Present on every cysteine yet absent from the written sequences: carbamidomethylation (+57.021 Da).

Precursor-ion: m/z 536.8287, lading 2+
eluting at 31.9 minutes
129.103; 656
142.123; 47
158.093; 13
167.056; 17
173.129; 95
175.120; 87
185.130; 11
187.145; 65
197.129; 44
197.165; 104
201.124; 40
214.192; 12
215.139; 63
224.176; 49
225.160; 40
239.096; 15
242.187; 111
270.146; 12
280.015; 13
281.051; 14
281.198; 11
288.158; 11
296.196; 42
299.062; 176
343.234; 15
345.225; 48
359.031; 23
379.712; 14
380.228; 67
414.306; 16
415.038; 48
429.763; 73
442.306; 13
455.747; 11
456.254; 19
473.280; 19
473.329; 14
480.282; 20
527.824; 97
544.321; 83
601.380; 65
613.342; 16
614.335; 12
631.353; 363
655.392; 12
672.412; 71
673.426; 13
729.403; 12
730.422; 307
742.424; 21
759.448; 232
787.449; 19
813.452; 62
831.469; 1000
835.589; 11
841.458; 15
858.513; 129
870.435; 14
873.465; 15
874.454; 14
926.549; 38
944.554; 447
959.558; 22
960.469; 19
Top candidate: KLTVSAQGIR 99%
PTMs: none | Molecular formula: C46H85N15O14 | Calculated mass: 1071.6400 Da | Precursor mass error: +2.6 ppm | Explained intensity: 61% | Protein: Protein FAM43A (FAM43A, Q8N2R8) | Residues: 110-119 | Protein's organism: Homo sapiens | Neutral mass: 1071.643 Da
Identified fragments:
158.093 y1-NH3
173.129 internal TV-CO
175.120 y1
187.145 internal LT-CO
197.129 internal LT-H2O
201.124 internal TV
214.192 a2
215.139 internal LT
224.176 b2-H2O
225.160 b2-NH3
242.187 b2
270.146 internal TVS-H2O
288.158 internal TVS
343.234 b3
345.225 y3
414.306 a4
442.306 b4
456.254 y4-NH3
473.280 y4
527.824 prec-H2O++
544.321 y5
613.342 y6-H2O
631.353 y6
730.422 y7
813.452 y8-H2O
831.469 y8
926.549 y9-H2O
944.554 y9

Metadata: In terms of species, the sample is from Homo sapiens. For these spectra the fragmentation method was HCD.